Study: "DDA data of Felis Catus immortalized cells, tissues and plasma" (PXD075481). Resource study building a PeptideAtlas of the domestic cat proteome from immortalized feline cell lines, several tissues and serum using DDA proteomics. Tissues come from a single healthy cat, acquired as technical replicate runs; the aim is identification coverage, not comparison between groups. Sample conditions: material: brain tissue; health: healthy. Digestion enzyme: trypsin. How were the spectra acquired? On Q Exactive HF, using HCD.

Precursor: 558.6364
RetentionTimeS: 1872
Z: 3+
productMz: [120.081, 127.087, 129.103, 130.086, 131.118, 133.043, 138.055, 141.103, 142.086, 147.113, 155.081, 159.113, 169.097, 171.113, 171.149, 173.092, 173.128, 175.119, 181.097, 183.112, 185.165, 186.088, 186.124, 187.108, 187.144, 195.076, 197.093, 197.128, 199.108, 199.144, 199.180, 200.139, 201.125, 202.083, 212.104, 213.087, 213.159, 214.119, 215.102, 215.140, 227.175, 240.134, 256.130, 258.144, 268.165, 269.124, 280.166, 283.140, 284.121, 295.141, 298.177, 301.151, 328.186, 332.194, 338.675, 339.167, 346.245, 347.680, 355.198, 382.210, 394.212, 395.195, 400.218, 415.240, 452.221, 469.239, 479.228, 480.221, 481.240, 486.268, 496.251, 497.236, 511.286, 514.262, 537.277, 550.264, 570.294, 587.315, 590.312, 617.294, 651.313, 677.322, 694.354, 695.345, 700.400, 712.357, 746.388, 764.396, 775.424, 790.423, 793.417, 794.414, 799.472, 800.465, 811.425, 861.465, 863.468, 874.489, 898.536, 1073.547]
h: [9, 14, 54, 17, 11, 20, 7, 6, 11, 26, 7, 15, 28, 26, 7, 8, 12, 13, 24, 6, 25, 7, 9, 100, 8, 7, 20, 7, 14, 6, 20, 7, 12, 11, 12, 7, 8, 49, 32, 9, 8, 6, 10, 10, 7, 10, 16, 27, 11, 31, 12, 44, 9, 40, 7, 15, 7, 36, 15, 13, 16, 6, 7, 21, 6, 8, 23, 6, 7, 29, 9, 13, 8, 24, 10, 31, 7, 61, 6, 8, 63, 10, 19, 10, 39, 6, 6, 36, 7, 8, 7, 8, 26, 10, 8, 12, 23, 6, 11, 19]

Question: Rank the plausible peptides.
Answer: VNSVNPTVVLTAM[+15.9949]GQK
Match probability: 0.99

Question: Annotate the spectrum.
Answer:
- 129.103: y1-18
- 130.086: y1-17
- 147.113: y1
- 186.124: a2
- 197.093: b2-17
- 214.119: b2
- 258.144: y2-17
- 280.166: internal PTV-18
- 283.140: b3-18
- 284.121: b3-17
- 298.177: internal PTV
- 301.151: b3
- 332.194: y3
- 382.210: b4-18
- 400.218: b4
- 479.228: y4
- 486.268: a5
- 496.251: b5-18
- 497.236: b5-17
- 514.262: b5
- 550.264: y5
- 587.315: y6-64
- 651.313: y6
- 694.354: b7-18
- 700.400: y7-64
- 712.357: b7
- 746.388: y7-18
- 764.396: y7
- 793.417: b8-18
- 794.414: b8-18 isotope
- 799.472: y8-64
- 811.425: b8
- 863.468: y8
- 898.536: y9-64

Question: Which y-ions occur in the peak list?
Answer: y1, y3, y4, y5, y6, y7 and y8.

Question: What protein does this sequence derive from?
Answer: Carbonyl reductase [NADPH] 2-like (A0ABI7Y459), residues 244 to 259.

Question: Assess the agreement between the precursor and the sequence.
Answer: Theory gives m/z 558.6345; the error is then +3.3 ppm.

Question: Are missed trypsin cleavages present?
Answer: Count: 0.